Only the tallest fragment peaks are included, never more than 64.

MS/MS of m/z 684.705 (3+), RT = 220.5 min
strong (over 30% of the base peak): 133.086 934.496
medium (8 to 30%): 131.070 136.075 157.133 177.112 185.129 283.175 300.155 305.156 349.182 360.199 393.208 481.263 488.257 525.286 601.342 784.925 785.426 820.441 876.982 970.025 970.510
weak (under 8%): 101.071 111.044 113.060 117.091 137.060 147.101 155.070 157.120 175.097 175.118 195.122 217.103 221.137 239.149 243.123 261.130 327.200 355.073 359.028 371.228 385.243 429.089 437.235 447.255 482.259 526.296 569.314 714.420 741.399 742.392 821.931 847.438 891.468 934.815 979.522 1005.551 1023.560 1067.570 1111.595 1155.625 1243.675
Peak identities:
m/z 934.50: b(9)
m/z 820.44: y(15)++
m/z 300.16: b(3)
m/z 157.13: a(2)
m/z 185.13: b(2)
m/z 876.98: y(16)++
m/z 785.43: y(14)++ iso1
m/z 601.34: y(6)
m/z 784.93: y(14)++
m/z 488.26: y(5)
m/z 136.08: imm. Y
m/z 970.03: y(18)++
m/z 360.20: y(4)
m/z 714.42: y(7)
m/z 175.12: y(1)
m/z 741.40: y(13)++
m/z 1005.55: y(9)
m/z 101.07: imm. Q
Assignment: LADLASDLLLQYLLQGGAR, carrying a sodium ion in place of a proton (+21.982 Da) at an undetermined site [very likely]
Protein: VGF nerve growth factor inducible (VGF, F6QHR1) | Protein positions: 324-342 | Species: Macaca mulatta | Observed mass: 2051.093 Da

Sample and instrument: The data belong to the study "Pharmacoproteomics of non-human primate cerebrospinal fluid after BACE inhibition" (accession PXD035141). Species sampled: Macaca mulatta. Recorded for this sample: material: cerebrospinal fluid. Digestion was done with trypsin. Instrument used: Q Exactive. Fragmentation used: HCD.